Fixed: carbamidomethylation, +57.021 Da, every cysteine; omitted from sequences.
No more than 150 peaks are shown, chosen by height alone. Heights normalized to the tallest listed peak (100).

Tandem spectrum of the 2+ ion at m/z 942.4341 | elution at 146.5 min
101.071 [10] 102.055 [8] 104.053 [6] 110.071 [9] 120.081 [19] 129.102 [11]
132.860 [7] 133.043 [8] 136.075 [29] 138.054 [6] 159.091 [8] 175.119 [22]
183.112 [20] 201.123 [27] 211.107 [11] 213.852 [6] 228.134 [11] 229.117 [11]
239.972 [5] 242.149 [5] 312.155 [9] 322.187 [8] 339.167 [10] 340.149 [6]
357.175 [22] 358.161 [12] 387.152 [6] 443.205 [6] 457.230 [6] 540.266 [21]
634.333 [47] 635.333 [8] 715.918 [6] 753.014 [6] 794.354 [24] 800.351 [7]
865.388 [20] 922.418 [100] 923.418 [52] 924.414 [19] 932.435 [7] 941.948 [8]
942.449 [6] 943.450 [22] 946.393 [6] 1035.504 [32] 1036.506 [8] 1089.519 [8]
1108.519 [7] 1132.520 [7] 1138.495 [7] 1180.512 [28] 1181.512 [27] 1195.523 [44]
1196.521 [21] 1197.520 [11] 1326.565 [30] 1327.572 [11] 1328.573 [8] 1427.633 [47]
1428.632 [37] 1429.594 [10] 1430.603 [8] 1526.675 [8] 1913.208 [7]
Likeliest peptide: EVQ[Deamidated]VTMCIGACPSQFR
Reliability: tentative
Competing matches: EVQVTMCIGACPSQFR via the M+1 peak [tentative]
A deamidated peptide is hard to tell from a heavier isotope of the unmodified one.
Organism: Homo sapiens; Measured neutral mass: 1882.854 Da
Peak annotations (top candidate): Q immonium at 101.071, a1 at 102.055, M immonium at 104.053, F immonium at 120.081, C(cam) immonium at 133.043, y1 at 175.119, a2 at 201.123, b2-H2O at 211.107, b2 at 229.117, int IGA at 242.149, y2 at 322.187, b3-H2O at 340.149, b3 at 358.161, b4 at 457.230, b5-H2O at 540.266, y5 at 634.333, y5 isotope at 635.333, y6 at 794.354, y7 at 865.388, y8 at 922.418, y8 isotope at 923.418, y8 2nd isotope at 924.414, y9 at 1035.504, y9 isotope at 1036.506, y10 at 1195.523, y10 isotope at 1196.521, y10 2nd isotope at 1197.520, y11 at 1326.565, y11 isotope at 1327.572, y11 2nd isotope at 1328.573, y12 at 1427.633, y12 isotope at 1428.632, y13 at 1526.675

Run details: This one is from Homo sapiens. FFPE tissue protein extraction, Super-SILAC heavy reference spike-in, FASP digestion, strong anion exchange (SAX) fractionation into six fractions, LC-MS/MS on Q Exactive. Sample conditions: material: prostate tissue (FFPE radical prostatectomy); extract: whole cell protein extract, SAX fractionated; method: Super-SILAC spike-in reference, Q Exactive. enzyme=trypsin. For these spectra the fragmentation method was HCD.